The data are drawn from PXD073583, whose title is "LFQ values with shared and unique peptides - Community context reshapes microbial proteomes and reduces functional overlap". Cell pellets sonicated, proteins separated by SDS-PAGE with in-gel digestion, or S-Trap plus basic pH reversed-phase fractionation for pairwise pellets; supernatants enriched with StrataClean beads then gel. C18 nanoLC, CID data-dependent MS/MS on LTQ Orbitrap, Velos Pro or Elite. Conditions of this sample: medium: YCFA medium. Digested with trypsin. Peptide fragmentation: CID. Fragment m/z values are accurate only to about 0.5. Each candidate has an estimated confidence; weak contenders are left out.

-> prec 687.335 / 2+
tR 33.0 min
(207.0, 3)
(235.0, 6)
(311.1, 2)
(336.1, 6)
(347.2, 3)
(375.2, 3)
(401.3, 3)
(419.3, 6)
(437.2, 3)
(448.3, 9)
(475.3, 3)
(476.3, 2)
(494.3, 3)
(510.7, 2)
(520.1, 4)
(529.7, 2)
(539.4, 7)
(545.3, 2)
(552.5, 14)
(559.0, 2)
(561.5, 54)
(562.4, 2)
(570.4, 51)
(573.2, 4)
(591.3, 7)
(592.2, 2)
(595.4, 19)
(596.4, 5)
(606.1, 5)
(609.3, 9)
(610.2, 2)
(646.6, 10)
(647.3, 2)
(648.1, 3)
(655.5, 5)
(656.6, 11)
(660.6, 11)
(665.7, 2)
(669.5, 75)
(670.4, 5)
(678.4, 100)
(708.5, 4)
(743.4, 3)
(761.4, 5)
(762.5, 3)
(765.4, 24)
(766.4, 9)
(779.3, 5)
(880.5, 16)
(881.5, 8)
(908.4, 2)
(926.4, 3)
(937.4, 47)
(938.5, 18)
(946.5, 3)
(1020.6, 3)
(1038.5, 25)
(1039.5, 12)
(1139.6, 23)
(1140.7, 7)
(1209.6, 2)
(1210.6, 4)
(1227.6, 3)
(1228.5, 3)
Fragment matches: b(2) (235.0); b(3) (336.1); y(3) (347.2); b(4)-H2O (419.3); b(4) (437.2); y(4) (448.3); b(5) (494.3); y(11)-H2O 2+ (561.5); y(11) 2+ (570.4); b(6)-H2O (591.3); y(5) (595.4); y(5) 13C (596.4); b(6) (609.3); b(6) 13C (610.2); parent-H2O 2+ (678.4); y(6) (708.5); b(8)-H2O (761.4); b(8)-H2O 13C (762.5); y(7) (765.4); y(7) 13C (766.4); b(8) (779.3); y(8) (880.5); y(8) 13C (881.5); b(9)-H2O (908.4); b(9) (926.4); y(9) (937.4); y(9) 13C (938.5); y(10)-H2O (1020.6); y(10) (1038.5); y(10) 13C (1039.5); y(11) (1139.6); y(11) 13C (1140.7); b(12)-H2O (1209.6); y(12) (1210.6); b(12) (1227.6)
Putative peptide: YATTGDGIM(ox)TSIK
Confidence: 99%
Modified residues: oxidation on M9
Calculated mass: 1372.6544 Da
Matched intensity: 72%
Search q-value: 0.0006
Protein: Phosphoglucosamine mutase (glmM, A0A1M6FJV8)
Species: Butyrivibrio fibrisolvens
Neutral mass: 1372.655 Da